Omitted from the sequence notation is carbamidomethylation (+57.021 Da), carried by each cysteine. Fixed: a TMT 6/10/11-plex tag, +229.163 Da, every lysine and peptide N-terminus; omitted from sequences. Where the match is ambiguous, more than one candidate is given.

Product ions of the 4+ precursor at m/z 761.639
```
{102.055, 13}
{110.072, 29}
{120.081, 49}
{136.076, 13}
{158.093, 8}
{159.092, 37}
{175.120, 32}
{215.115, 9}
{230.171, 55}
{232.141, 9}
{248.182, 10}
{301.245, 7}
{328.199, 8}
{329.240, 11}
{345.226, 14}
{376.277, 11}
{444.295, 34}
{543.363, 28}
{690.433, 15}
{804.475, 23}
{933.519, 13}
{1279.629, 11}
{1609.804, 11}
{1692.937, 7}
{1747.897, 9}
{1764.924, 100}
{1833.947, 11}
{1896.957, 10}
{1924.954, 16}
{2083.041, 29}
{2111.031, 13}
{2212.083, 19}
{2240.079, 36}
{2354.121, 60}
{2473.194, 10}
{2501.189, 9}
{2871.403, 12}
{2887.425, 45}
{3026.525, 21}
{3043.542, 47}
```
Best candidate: VYEEKREQEDCWENFVVLGR (99%)
Modifications: only the fixed ones
Explained intensity: 83%
Protein match: Zinc finger CCHC domain-containing protein 3 (ZCCHC3, Q9NUD5)
Protein's organism: Homo sapiens
Measured neutral mass: 3042.527 Da
Peak labels:
m/z 102.055: immonium E
m/z 120.081: immonium F
m/z 136.076: immonium Y
m/z 158.093: y1-NH3
m/z 159.092: immonium W
m/z 175.120: y1
m/z 215.115: y2-NH3
m/z 230.171: whole tag
m/z 232.141: y2
m/z 301.245: a1
m/z 328.199: y3-NH3
m/z 329.240: b1
m/z 345.226: y3
m/z 444.295: y4
m/z 543.363: y5
m/z 690.433: y6
m/z 804.475: y7
m/z 933.519: y8
m/z 1279.629: y10
m/z 1747.897: b10-NH3
m/z 1764.924: b10
m/z 1896.957: a11
m/z 1924.954: b11
m/z 2083.041: a12
m/z 2111.031: b12
m/z 2212.083: a13
m/z 2240.079: b13
m/z 2354.121: b14
m/z 2473.194: a15
m/z 2501.189: b15
m/z 3043.542: precursor

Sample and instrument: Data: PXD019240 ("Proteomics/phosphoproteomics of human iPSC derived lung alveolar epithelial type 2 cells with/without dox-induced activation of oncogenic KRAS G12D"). Material from Homo sapiens was analysed. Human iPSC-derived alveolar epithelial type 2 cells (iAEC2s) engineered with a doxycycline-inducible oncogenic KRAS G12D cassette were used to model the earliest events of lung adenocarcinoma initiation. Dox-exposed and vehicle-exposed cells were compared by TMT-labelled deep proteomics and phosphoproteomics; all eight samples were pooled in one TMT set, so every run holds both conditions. For digestion, trypsin was used. Data acquired on Q Exactive HF-X. Fragment m/z values are singly charged equivalents where a charge could be assigned, and as recorded otherwise.